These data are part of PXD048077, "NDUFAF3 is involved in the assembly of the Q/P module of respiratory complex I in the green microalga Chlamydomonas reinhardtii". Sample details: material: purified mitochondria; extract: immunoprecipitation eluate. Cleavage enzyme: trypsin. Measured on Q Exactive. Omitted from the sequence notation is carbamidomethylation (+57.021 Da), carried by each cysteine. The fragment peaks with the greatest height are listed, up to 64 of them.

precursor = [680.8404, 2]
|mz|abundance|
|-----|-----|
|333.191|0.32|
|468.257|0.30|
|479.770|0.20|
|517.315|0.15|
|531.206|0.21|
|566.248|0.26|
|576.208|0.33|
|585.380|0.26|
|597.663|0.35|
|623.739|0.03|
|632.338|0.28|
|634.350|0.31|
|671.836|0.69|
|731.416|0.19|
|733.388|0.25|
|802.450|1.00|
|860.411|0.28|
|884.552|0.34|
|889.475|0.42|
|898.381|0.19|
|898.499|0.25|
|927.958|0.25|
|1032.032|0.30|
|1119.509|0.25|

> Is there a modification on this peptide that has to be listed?
No modifications to list.

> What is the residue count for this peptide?
Length: 12 residues.

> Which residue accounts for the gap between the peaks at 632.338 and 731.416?
Taking the difference yields 99.078, in agreement with valine (V), residue mass 99.068.

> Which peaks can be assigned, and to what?
333.19	y2 +WK
517.32	y4 +AL
632.34	y5 +D
731.42	y6 +V
802.45	y7 +A
889.48	y8 +S
898.38	b9-NH3
671.84	parent-H2O++

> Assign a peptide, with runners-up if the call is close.
QLDDSAVDALWK (prob. 99%)

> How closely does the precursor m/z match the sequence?
Calc. m/z 680.8408, error -0.6 ppm.